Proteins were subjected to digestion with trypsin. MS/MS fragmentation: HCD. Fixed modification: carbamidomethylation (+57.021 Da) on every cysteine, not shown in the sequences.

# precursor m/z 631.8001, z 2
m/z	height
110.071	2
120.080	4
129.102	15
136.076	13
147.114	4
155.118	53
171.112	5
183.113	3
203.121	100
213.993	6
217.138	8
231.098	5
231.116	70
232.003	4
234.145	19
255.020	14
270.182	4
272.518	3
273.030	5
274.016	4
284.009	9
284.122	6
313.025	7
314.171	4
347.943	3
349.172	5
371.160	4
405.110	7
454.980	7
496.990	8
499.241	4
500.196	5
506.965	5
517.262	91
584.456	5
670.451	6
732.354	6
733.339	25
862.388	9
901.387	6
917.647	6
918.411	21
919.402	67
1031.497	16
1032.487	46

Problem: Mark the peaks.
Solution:
147.114  y1+
234.145  y2+
349.172  y3+
517.262  y5+
733.339  y7+
862.388  y8+
919.402  y9+
1032.487  y10+
231.116  b2+
129.102  y1-H2O+
901.387  y9-H2O+
203.121  a2+
171.112  internal LG
231.098  internal ET
284.122  internal N[+0.9840]PA

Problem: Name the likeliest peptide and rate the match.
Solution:
* VMLGETN[+0.9840]PADSK: 99%

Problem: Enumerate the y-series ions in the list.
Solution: y1, y2, y3, y5, y7, y8, y9 and y10.